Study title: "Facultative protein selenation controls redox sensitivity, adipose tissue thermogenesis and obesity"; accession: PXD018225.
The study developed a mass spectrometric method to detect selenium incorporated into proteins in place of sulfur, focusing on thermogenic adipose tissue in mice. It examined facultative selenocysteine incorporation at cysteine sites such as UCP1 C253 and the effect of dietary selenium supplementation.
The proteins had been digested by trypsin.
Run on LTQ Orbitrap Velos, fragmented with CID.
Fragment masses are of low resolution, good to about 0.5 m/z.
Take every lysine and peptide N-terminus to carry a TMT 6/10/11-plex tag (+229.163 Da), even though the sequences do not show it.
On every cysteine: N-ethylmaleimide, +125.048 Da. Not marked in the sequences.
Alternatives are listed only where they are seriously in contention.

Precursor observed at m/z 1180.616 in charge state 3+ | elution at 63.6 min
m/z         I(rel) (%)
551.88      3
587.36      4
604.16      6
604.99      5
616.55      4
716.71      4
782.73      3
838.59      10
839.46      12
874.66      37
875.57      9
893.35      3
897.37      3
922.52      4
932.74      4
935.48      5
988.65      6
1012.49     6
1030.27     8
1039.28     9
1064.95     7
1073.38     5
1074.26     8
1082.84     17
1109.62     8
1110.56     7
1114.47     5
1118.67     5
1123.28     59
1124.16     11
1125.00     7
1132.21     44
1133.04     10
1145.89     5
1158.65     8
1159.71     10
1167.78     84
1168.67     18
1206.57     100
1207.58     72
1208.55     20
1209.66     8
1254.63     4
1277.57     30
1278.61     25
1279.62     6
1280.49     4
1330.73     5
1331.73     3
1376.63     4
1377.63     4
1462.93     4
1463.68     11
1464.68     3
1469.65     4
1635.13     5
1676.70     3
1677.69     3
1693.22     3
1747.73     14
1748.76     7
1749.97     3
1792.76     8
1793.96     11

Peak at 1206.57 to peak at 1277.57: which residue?
The gap equals 71.00 and corresponds to alanine (A), which has a residue mass of 71.04.

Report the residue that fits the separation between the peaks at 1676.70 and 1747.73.
Observed difference: 71.03. Matching residue: alanine (A). Residue mass: 71.04.

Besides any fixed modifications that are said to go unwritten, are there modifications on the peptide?
No, nothing to report.

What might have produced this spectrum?
QEEKEEVTMNAPMTSVAPPPSVLSQEPR
ID confidence: 99%

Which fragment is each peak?
1206.57  y11
1167.78  b17++
1207.58  y11 iso1
1132.21  b16++
874.66  b11++
1277.57  y12
1278.61  y12 iso1
1082.84  b15++
1747.73  b11
1463.68  y14
1039.28  b14++
1158.65  b17-H2O++
1109.62  y10
1792.76  y17
1748.76  b11 iso1
1110.56  y10 iso1
1012.49  y9
1330.73  b7
1376.63  y13
1377.63  y13 iso1
1331.73  b7 iso1
1677.69  b10 iso1
1676.70  b10
1464.68  y14 iso1
551.88  b5++